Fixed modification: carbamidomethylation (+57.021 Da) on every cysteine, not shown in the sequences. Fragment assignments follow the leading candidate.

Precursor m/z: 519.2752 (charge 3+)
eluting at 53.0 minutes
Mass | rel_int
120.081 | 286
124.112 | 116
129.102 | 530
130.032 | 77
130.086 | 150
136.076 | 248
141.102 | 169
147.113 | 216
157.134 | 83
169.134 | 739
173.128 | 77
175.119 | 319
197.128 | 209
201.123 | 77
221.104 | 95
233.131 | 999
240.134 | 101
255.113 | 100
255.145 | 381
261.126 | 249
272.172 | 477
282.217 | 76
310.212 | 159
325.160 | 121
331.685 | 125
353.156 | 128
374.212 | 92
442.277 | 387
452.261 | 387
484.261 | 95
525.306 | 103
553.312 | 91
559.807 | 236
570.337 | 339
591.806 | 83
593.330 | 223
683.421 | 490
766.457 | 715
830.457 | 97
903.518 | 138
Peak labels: 173.13 = int. LS-CO | 175.12 = y1+ | 197.13 = b2-CH4SO+ | 201.12 = int. LS | 233.13 = a2+ | 255.15 = y2-NH3+ | 261.13 = b2+ | 272.17 = y2+ | 310.21 = b3-CH4SO+ | 353.16 = int. SGAH | 374.21 = b3+ | 442.28 = y4+ | 452.26 = y8-CH4SO++ | 484.26 = y8++ | 525.31 = b6-CH4SO+ | 553.31 = y5-NH3+ | 559.81 = y11-CH4SO++ | 570.34 = y5+ | 591.81 = y11++ | 683.42 = y6+ | 766.46 = y7-CH4SO+ | 830.46 = y7+ | 903.52 = y8-CH4SO+
Sequence: M[+15.9949]LLSGAHM[+15.9949]LQGIPR - firm
Modified residues: oxidation on M1 and oxidation on M8 | Molecular formula: C66H114N20O19S2 | Monoisotopic mass: 1554.8011 Da | Precursor mass error: +1.7 ppm | Share of listed intensity explained: 65% | Bond coverage: 9 of 13 | Observed mass: 1554.804 Da | Order taken from the database: M1-L2, S4-A6, G11-I12

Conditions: Digestion protease: trypsin. What were the spectra measured on? Q Exactive.